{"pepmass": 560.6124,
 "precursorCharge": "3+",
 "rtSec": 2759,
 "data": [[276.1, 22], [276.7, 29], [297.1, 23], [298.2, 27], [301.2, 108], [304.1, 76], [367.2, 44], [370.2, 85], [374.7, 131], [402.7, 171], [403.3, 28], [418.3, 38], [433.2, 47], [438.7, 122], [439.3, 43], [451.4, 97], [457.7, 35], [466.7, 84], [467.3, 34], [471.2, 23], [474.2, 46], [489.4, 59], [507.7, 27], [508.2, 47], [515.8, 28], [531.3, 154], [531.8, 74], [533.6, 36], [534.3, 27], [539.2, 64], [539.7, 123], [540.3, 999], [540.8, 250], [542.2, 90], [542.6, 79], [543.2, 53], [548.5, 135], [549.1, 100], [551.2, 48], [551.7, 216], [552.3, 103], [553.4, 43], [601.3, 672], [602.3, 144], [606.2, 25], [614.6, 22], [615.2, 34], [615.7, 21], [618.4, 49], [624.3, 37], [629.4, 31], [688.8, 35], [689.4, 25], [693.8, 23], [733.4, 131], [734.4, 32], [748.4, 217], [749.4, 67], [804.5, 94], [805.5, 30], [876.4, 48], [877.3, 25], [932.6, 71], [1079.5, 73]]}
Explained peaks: y2 304.1, y3 433.2, y5 601.3, y5^2 301.2, y6 748.4, y6^2 374.7, y7 876.4, y7^2 438.7, b1 418.3, b2 489.4, b3 618.4, b4 733.4, b5 804.5, b5^2 402.7, b6 932.6, b6^2 466.7, b7 1079.5, b7^2 540.3, b9^2 624.3, b10^2 688.8, b7-H2O^2 531.3, y5+i 602.3, b4+i 734.4, y6+i 749.4, b5+i 805.5, y7+i 877.3
Candidate peptides:
1) [TMTpro]-IAEDAQM[Oxidation]PAEER, 99%
PTMs: a TMTpro tag on the N-terminus and oxidation on M7
Theoretical neutral mass: 1678.8157 Da
Mass error: -0.2 ppm
Protein: Uncharacterized protein (KY5_5077, A0A291QF83)
Protein positions: 19-30
Species: Streptomyces formicae
Stretches of unproven order: P8-A9, E11-R12

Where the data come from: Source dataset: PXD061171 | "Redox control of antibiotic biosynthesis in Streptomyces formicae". The sample is from Streptomyces formicae. Sample conditions: material: whole-cell biomass; medium: SFM agar; time: 5 days growth. Digestion of the proteins employed trypsin. Note that the data were acquired on Orbitrap Eclipse with CID fragmentation. Fragment tolerance: 0.5 m/z.